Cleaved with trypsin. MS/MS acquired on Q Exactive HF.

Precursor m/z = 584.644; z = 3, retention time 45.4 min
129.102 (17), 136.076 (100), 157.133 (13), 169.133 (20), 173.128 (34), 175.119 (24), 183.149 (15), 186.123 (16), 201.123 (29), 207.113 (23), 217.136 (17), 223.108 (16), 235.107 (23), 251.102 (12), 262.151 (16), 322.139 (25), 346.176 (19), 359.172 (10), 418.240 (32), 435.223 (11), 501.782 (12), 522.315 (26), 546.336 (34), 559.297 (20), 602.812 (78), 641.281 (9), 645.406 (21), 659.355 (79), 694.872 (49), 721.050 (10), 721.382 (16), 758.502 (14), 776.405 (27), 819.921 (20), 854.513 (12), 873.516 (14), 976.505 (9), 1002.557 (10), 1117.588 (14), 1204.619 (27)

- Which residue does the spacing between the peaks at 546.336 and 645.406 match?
  A gap of 99.070 fits valine (V), residue mass 99.068.

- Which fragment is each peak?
  175.119 y1
262.151 y2
418.240 y4
546.336 y5
645.406 y6
873.516 y8
1002.557 y9
501.782 y9(2+)
1117.588 y10
559.297 y10(2+)
1204.619 y11
602.812 y11(2+)
659.355 y12(2+)
694.872 y13(2+)
776.405 y14(2+)
819.921 y15(2+)
201.123 b2
435.223 b4
346.176 b3-H2O
173.128 a2
186.123 KG internal
207.113 YA-CO internal
223.108 SY-CO internal
235.107 YA internal
251.102 SY internal
322.139 SYA internal
136.076 immonium Y

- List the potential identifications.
  LSYALSDEDLVKGVSR (prob. 99%)

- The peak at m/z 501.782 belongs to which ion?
  m/z 501.782 represents y9(2+), namely the last 9 residues (EDLVKGVSR), charge 2+.

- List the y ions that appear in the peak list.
  y1, y2, y4, y5, y6, y8, y9, y10, y11, y12, y13, y14 and y15.

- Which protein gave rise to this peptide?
  Aminotransferase (aspC, Q0RRT8), residues 375 to 390.

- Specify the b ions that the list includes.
  b2 and b4.